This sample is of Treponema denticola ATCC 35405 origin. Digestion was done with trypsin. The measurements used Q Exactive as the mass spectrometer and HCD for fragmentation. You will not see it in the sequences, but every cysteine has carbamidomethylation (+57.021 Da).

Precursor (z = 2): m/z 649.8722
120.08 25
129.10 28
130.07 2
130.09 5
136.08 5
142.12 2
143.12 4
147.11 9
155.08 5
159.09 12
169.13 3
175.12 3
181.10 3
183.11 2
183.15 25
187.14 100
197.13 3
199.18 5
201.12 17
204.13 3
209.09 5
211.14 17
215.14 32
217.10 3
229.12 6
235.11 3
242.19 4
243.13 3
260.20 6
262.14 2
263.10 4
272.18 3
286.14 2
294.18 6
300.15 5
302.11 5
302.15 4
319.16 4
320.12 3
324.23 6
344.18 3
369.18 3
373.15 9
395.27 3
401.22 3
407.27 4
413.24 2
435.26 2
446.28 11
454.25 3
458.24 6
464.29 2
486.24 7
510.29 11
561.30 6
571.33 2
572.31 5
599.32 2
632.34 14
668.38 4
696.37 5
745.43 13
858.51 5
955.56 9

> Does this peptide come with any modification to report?
No modification to report.

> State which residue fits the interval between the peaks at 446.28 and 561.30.
The residue mass of aspartate (D) is 115.03, which matches the gap of 115.02.

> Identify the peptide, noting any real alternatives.
TLEPIIADWIK (0.99)

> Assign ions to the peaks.
- y1, 147.11
- y2, 260.20
- y3, 446.28
- y4, 561.30
- y5, 632.34
- y6, 745.43
- y7, 858.51
- y8, 955.56
- b2, 215.14
- b3, 344.18
- y1-H2O, 129.10
- y1-NH3, 130.09
- y2-H2O, 242.19
- b2-H2O, 197.13
- a2, 187.14
- internal PI-CO, 183.15
- internal PI, 211.14
- internal LE, 243.13
- internal IAD, 300.15
- internal DW, 302.11
- internal PII, 324.23
- internal ADW, 373.15
- internal PIIA, 395.27
- internal IIAD, 413.24
- internal IADW, 486.24
- internal PIIAD, 510.29
- internal PIIADW, 696.37
- imm(W), 159.09

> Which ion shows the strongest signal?
m/z 187.14 corresponds to a2, i.e. the first 2 residues (TL), charge 1+, minus CO.

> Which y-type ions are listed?
y1, y2, y3, y4, y5, y6, y7 and y8.

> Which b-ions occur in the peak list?
b2 and b3.

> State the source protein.
Uncharacterized protein (TDE_0890, Q73PA9), residues 530 to 540.